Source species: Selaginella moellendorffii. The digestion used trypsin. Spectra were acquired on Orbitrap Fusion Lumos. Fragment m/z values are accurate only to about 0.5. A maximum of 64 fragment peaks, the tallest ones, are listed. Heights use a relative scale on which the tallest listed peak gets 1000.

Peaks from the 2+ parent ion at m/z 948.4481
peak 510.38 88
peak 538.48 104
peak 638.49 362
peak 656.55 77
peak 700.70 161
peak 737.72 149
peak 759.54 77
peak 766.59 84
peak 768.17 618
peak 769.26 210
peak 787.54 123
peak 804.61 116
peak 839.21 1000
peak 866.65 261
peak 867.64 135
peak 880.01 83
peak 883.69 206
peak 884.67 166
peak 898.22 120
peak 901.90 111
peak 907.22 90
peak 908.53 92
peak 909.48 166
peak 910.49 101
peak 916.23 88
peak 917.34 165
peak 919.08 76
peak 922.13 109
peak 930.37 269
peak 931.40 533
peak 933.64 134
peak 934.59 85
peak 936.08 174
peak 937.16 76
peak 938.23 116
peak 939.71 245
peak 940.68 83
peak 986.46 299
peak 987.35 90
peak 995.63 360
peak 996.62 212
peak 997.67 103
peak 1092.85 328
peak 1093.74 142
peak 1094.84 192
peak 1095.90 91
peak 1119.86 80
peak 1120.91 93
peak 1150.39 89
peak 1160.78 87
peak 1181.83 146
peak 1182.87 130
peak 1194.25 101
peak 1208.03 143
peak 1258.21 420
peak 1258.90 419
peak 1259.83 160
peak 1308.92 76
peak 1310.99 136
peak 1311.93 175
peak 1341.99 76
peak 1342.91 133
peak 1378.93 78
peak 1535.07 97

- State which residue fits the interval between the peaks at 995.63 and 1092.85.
  The difference is 97.22, which corresponds to proline (P), residue mass 97.05.

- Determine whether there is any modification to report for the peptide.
  No.

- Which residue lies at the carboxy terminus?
  Lysine, K.

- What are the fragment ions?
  [(995.63, "y(8)"), (1092.85, "y(9)"), (866.65, "y(7)"), (939.71, "prec-H2O++"), (996.62, "y(8) iso1"), (883.69, "b(9)-H2O"), (1093.74, "y(9) iso1"), (867.64, "y(7) iso1"), (787.54, "b(8)-NH3"), (804.61, "b(8)"), (538.48, "y(4)"), (1378.93, "y(12)"), (1341.99, "b(13)-NH3")]

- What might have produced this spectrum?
  * QFGGQGNDPETQVIDYK (90%)

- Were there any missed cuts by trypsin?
  None present.

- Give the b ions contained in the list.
  b8.

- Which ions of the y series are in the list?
  y4, y7, y8, y9 and y12.